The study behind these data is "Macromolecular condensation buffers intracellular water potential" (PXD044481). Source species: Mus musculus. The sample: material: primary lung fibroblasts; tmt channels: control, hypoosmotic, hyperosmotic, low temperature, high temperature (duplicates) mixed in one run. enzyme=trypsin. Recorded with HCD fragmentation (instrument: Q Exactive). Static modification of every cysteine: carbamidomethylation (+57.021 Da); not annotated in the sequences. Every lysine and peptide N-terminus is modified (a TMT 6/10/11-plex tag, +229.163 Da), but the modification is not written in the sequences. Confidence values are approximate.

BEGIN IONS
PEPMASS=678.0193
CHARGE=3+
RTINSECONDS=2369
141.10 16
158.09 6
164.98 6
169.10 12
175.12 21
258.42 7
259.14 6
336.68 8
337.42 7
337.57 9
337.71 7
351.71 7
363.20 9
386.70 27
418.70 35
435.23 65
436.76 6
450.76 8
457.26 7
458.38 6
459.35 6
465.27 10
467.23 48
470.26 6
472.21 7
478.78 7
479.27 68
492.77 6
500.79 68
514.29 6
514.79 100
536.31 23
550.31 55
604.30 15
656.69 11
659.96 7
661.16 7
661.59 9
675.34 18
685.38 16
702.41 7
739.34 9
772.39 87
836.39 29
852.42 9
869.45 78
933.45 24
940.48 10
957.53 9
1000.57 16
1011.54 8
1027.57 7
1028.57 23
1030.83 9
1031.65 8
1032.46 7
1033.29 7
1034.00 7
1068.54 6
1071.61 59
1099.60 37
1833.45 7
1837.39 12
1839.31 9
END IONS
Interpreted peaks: 514.79 [b_8^2], 772.39 [y_8-CH4SO], 869.45 [y_9-CH4SO], 479.27 [b_7^2], 435.23 [y_9-CH4SO^2], 1071.61 [a_9], 550.31 [b_9^2], 467.23 [y_9^2], 1099.60 [b_9], 418.70 [y_8^2], 836.39 [y_8], 386.70 [y_8-CH4SO^2], 933.45 [y_9], 1028.57 [b_8], 175.12 [y_1], 675.34 [y_7-CH4SO], 1000.57 [a_8], 685.38 [b_4-NH3], 141.10 [internal AP-CO], 604.30 [y_6-CH4SO], 169.10 [internal AP], 656.69 [prec-CH4SO^3], 940.48 [y_10-CH4SO], 957.53 [b_7], 739.34 [y_7], 363.20 [y_3], 1011.54 [b_8-NH3], 450.76 [b_6^2], 702.41 [b_4], 351.71 [b_4^2], 470.26 [b_7-H2O^2], 259.14 [y_2-NH3], 1068.54 [y_12-CH4SO], 158.09 [y_1-NH3]
Peptide call: RNTTPTGAAPPAGM[Oxidation]TSTR, probability 99%
PTMs: oxidation on M14
Theoretical neutral mass: 2031.0370 Da
Precursor mass error: -0.5 ppm
Explained intensity: 76%
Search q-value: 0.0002
Protein: Microtubule-associated protein 4 (Map4, P27546)
Location: 844-861
Measured neutral mass: 2031.036 Da